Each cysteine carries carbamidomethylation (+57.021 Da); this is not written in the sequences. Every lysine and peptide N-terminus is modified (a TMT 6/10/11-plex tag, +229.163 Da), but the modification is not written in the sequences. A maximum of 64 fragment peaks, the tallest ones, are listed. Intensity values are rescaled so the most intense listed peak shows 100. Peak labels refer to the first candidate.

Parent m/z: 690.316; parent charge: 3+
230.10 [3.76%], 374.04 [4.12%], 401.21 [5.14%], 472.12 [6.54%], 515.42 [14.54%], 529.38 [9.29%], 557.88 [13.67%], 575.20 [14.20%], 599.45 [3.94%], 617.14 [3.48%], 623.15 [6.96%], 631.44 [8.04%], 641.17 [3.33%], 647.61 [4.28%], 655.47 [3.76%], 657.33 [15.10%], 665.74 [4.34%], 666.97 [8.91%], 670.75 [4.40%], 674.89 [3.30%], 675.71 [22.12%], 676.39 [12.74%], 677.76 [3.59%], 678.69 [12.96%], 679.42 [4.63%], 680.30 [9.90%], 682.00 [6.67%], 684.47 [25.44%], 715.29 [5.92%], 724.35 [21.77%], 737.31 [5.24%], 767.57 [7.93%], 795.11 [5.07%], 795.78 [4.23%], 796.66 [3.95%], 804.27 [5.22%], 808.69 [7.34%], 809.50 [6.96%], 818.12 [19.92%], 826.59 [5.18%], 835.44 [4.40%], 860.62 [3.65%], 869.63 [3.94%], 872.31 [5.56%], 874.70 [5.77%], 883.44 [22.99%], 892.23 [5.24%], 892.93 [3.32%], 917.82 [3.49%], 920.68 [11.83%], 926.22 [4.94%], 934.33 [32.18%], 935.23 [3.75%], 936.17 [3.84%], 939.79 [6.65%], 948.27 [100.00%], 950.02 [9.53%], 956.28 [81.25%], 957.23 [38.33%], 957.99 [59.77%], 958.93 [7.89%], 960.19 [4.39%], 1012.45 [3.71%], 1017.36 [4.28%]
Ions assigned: none
ID: unidentified
Precursor neutral mass: 2067.926 Da

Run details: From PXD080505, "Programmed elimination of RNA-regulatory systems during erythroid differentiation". Species listed for the study: Homo sapiens and Mus musculus. Experimental condition: material: sorted blood reticulocytes; method: TMT multiplexed, SPS-MS3 with FAIMS; fraction: BPRP fraction 11. Enzyme used for proteolysis: trypsin. Precursor fragmentation: CID. Expect fragment mass errors of up to 0.5 m/z.